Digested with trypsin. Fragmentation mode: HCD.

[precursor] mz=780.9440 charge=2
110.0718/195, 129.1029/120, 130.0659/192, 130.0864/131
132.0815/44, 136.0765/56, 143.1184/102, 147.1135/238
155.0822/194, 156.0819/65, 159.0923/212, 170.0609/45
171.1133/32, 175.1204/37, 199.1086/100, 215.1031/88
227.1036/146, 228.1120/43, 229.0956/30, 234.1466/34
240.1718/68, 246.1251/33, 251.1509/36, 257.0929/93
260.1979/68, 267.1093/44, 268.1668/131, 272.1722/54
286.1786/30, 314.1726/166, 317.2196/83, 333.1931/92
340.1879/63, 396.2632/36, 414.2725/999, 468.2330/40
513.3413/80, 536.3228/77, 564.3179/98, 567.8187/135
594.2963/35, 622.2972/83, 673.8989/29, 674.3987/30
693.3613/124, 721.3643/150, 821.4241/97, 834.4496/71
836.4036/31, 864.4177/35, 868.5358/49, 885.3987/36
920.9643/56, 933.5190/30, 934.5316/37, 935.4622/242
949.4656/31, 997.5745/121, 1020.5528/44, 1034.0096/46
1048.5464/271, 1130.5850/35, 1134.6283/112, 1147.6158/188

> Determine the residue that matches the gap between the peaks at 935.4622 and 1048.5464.
The gap amounts to 113.0842; the matching residue is leucine or isoleucine (L/I) at residue mass 113.0841.

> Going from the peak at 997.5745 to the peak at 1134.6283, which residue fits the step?
The residue matching the gap of 137.0538 is histidine (H), residue mass 137.0589.

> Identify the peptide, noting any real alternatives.
VDVLHEQNIVPGIK
Est. probability: 99%
Also possible: -

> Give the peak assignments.
110.0718: imm(H), 129.1029: y1-H2O, 130.0864: y1-NH3, 143.1184: int GI-CO, 147.1135: y1, 155.0822: int PG, 171.1133: int GI, 215.1031: b2, 251.1509: int LH, 260.1979: y2, 267.1093: int HE, 268.1668: int PGI, 286.1786: a3, 314.1726: b3, 317.2196: y3, 396.2632: y4-H2O, 414.2725: y4, 468.2330: b8^2, 513.3413: y5, 536.3228: a5, 564.3179: b5, 567.8187: y10^2, 673.8989: y12^2, 674.3987: y12^2+i, 693.3613: b6, 821.4241: b7, 868.5358: y8, 935.4622: b8, 997.5745: y9, 1020.5528: a9, 1048.5464: b9, 1130.5850: b10-NH3, 1134.6283: y10, 1147.6158: b10

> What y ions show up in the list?
y1, y2, y3, y4, y5, y8, y9, y10 and y12.